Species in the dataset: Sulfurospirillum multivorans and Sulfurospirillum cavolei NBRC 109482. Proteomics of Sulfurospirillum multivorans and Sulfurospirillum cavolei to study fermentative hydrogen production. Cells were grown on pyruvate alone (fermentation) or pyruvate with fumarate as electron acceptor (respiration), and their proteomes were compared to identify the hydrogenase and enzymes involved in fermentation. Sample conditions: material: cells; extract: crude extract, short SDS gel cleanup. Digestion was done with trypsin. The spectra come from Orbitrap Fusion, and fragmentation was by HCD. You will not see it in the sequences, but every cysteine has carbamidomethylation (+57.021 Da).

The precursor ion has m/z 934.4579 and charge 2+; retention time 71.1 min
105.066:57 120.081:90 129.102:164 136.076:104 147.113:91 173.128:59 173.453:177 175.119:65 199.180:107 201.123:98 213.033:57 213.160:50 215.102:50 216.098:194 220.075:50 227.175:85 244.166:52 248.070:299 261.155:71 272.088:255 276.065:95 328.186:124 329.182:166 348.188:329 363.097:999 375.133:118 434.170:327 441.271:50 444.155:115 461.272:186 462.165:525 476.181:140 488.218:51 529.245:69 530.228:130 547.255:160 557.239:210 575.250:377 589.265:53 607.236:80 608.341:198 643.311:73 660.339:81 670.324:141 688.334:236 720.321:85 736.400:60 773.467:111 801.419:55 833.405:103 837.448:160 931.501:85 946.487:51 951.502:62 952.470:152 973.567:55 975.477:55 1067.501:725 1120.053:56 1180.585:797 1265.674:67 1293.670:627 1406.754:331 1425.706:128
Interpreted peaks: 147.11 -> y1 | 261.16 -> y2 | 348.19 -> y3 | 461.27 -> y4 | 608.34 -> y5 | 736.40 -> y6 | 837.45 -> y7 | 952.47 -> y8 | 1067.50 -> y9 | 1180.59 -> y10 | 1293.67 -> y11 | 1406.75 -> y12 | 248.07 -> b2 | 363.10 -> b3 | 462.17 -> b4 | 575.25 -> b5 | 688.33 -> b6 | 801.42 -> b7 | 129.10 -> y1-H2O | 444.16 -> b4-H2O | 557.24 -> b5-H2O | 670.32 -> b6-H2O | 220.08 -> a2 | 434.17 -> a4 | 547.26 -> a5 | 660.34 -> a6 | 173.13 -> int. LS-CO | 199.18 -> int. LL-CO | 201.12 -> int. LS | 213.16 -> int. VL | 215.10 -> int. DV | 227.18 -> int. LL | 276.07 -> int. CD | 328.19 -> int. DVL | 375.13 -> int. CDV | 441.27 -> int. DVLL | 488.22 -> int. CDVL | 120.08 -> imm F
Match: SCDVLLIDDTQFLSNK
Certainty: confident
Elemental formula: C80H130N20O29S
Monoisotopic mass: 1866.9033 Da
Precursor error: -1.1 ppm
Matched intensity: 77%
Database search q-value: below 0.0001
Source protein: Chromosomal replication initiator protein DnaA (dnaA, A0AA86DY47)